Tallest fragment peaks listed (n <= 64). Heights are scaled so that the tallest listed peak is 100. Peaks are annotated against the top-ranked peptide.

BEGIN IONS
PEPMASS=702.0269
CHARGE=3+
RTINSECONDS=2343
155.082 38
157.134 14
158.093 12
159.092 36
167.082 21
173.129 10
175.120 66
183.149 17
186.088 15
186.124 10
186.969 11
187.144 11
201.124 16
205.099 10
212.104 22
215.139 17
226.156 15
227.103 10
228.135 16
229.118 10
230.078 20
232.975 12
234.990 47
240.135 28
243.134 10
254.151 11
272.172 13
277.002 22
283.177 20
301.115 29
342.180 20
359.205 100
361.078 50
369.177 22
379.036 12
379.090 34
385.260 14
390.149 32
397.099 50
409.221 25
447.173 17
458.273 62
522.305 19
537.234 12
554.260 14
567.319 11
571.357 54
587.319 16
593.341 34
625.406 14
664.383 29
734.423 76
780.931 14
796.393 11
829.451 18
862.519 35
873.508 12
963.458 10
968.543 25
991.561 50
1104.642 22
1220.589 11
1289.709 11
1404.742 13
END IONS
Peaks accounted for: y1 +R 175.120, y3 +PS 359.205, y4 +V 458.273, y5 +L 571.357, y6 +Y 734.423, y7 +K 862.519, y8 +E 991.561, y9 +I 1104.642, y12 +DNA 1404.742, y14(2+) +GV 780.931, y15(2+) +P 829.451, b3 +[-17.0265]-QMF 390.149, b4 +G 447.173, y1-17 158.093, y3-17 342.180, GPG internal 212.104, PGV internal 254.151, DNA internal 301.115, PGVD internal 369.177, PGVDNA internal 554.260
Proposed sequence: [-17.0265]-QMFGPGVDNAIEKYLVPSR
Estimated confidence: secure, 99%
Alternatives: none in contention
PTMs: cyclisation to pyroglutamate on the N-terminus; Theoretical neutral mass: 2103.0459 Da; Matched intensity: 45%

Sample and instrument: The sample was obtained from Nitrospira moscoviensis. Sample conditions: strain: M-1; genome: NZ_CP011801.1; material: cells; medium: NOB mineral salts medium with nitrite; setting: membrane bioreactor, steady state; extract: membrane protein fraction (DDM solubilised). Enzyme used for proteolysis: trypsin. MS used: Q Exactive.